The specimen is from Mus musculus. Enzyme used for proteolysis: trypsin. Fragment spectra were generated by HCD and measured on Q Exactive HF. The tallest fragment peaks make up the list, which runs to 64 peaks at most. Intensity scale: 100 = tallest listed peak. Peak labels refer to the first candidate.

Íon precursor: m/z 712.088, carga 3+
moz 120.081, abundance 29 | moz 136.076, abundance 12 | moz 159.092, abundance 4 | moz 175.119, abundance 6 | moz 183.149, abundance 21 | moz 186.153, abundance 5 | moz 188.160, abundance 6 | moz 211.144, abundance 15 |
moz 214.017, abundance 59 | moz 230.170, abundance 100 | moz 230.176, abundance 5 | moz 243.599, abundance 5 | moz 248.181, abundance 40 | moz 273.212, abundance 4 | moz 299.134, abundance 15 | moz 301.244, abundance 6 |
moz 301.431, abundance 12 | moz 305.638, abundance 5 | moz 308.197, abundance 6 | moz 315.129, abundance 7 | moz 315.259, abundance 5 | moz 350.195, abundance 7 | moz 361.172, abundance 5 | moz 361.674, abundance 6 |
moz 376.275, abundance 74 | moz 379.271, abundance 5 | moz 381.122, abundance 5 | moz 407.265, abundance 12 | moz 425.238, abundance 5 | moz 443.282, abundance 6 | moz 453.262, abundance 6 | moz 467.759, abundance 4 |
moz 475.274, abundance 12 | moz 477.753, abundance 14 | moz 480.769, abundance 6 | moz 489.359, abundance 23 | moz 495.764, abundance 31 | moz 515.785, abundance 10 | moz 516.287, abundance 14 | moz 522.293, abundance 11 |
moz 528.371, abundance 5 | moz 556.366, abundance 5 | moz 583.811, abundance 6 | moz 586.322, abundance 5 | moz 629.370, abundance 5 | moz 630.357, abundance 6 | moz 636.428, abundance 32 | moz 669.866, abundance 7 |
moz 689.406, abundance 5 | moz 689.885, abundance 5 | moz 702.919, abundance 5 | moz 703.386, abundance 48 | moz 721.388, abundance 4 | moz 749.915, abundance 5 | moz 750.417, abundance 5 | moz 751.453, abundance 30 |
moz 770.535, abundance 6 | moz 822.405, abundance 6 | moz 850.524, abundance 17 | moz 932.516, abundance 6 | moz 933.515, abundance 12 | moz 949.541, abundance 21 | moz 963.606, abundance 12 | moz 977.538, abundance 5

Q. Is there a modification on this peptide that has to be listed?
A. Yes, the peptide has a TMT 6/10/11-plex tag on the N-terminus and a TMT 6/10/11-plex tag on K15.

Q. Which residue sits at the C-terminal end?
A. Lysine, written K.

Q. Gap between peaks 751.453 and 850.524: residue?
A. The gap comes to 99.071. The residue that fits is valine (V), residue mass 99.068.

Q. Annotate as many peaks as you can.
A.
m/z 376.275: y1
m/z 489.359: y2
m/z 636.428: y3
m/z 751.453: y4
m/z 850.524: y5
m/z 963.606: y6
m/z 977.538: b7
m/z 586.322: b9++
m/z 749.915: b12++
m/z 629.370: b4-H2O
m/z 630.357: b4-NH3
m/z 949.541: a7
m/z 308.197: internal-PPL
m/z 407.265: internal-PPLV
m/z 425.238: internal-PLVD
m/z 522.293: internal-PPLVD
m/z 120.081: immonium F
m/z 230.170: cleaved tag
m/z 750.417: b12++ isotope

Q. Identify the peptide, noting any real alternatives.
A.
- (+229.16)-GRFGQTTPPLVDFLK(+229.16) (high)